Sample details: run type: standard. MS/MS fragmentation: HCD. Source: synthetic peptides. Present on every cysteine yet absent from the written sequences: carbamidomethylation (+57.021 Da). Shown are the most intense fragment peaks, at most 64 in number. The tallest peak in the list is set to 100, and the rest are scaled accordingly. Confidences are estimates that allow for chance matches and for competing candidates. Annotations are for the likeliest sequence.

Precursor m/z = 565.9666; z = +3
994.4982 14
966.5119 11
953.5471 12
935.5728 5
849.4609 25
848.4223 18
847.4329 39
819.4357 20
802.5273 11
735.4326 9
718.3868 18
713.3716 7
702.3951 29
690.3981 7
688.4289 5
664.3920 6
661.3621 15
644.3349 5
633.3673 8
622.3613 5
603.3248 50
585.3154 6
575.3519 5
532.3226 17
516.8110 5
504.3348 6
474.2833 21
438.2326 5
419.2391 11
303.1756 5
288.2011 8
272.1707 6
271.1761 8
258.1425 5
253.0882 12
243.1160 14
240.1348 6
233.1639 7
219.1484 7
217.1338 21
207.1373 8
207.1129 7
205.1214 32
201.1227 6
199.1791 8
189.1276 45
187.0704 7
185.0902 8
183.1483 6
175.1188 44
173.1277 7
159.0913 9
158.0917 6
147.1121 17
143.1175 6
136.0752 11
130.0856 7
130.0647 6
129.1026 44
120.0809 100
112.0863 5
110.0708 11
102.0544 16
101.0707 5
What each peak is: 120.0809: b2-NH3^2+ | 603.3248: y4 | 175.1188: y1 | 847.4329: b7 | 702.3951: y5 | 849.4609: y6 | 474.2833: y3 | 819.4357: a7 | 718.3868: b6 | 532.3226: b4 | 102.0544: immonium E | 661.3621: b5 | 994.4982: b8 | 136.0752: immonium Y | 419.2391: b3 | 159.0913: immonium W | 271.1761: y2-NH3 | 633.3673: a5 | 288.2011: y2 | 187.0704: internal EG | 585.3154: y4-H2O | 158.0917: y1-NH3 | 112.0863: immonium R-NH3 | 644.3349: b5-NH3
Peptide candidates:
1. RVYLEGEFVEWLR, 99%
Modified residues: none
Elemental formula: C80H118N20O21
Calculated mass: 1694.8780 Da
Error: -0.0 ppm
Bond coverage: 10 of 12
Precursor neutral mass: 1694.878 Da
Residues whose order the peaks leave open: R1-Y3